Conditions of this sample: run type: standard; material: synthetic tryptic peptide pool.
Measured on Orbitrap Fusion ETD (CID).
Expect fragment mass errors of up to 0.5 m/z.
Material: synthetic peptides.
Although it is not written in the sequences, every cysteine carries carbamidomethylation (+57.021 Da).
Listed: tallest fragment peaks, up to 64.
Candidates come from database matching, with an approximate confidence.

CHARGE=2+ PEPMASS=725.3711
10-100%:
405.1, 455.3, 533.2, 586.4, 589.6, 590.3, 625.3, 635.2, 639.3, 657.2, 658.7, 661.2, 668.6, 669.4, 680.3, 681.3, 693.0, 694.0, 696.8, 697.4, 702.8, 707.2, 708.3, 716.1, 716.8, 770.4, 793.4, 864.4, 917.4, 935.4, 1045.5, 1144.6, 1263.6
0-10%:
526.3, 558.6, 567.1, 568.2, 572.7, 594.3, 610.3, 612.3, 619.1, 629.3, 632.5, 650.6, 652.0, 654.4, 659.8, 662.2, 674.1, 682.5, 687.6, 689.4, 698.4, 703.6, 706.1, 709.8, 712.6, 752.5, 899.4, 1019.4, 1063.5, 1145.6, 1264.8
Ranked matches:
#1 ISWQAAIFKVGDD (99%)
Formula: C67H100N16O20
Matched intensity: 45%
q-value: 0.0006
Specificity: one end was not made by the enzyme
Order not fixed by the main ion series: I1-S2, G11-D12
Ions assigned:
405.1 → y4
533.2 → y5
586.4 → b5
625.3 → y11^2+
629.3 → a6
639.3 → b6-H2O
657.2 → b6
658.7 → b12^2+
680.3 → y6
681.3 → y6 isotope
716.1 → prec-H2O^2+
752.5 → b7-H2O
770.4 → b7
793.4 → y7
864.4 → y8
899.4 → b8-H2O
917.4 → b8
935.4 → y9
1045.5 → b9
1063.5 → y10
1144.6 → b10
1145.6 → b10 isotope